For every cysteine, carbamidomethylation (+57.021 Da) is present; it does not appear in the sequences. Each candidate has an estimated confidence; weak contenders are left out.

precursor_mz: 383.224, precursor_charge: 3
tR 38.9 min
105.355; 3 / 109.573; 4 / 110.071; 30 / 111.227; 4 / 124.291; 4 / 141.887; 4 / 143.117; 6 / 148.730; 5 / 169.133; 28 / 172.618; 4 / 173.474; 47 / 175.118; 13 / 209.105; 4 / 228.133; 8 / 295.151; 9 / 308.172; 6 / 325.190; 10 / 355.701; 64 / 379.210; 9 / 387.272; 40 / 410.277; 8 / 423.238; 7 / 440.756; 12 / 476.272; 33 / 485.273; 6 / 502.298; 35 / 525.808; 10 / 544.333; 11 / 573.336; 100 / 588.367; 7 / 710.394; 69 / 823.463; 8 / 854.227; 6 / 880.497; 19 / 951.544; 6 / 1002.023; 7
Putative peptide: PVAGIHADLVR
Certainty: almost certain, 99%
Other possibilities: none found
Formula: C51H86N16O14; Theoretical neutral mass: 1146.6509 Da; Intensity explained: 78%; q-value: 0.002; Protein: 5-methyltetrahydropteroyltriglutamate--homocysteine S-methyltransferase (met26, B6K226); Position in protein: 309-319; Taxon: Schizosaccharomyces japonicus; Cleavage: one end was not made by the enzyme
Peaks accounted for: 573.336 is y5; 710.394 is y6; 355.701 is y6++; 387.272 is y3; 502.298 is y4; 476.272 is y9++; 110.071 is H immonium; 169.133 is a2; 880.497 is y8; 175.118 is y1; 440.756 is y8++; 325.190 is b4; 525.808 is y10++; 379.210 is internal-AGIH; 228.133 is internal-VAG; 485.273 is y4-NH3; 308.172 is internal-GIH; 951.544 is y9; 209.105 is internal-HA

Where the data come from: Sampled organism(s): Schizosaccharomyces japonicus. Sample conditions: material: vegetative cells; genotype: Pab2-TurboID fusion; treatment: bait: Pab2-TurboID proximity labeling; extract: streptavidin enrichment of biotinylated proteins. Digestion enzyme: trypsin. Tandem mass spectra were obtained on Orbitrap Fusion by means of HCD fragmentation.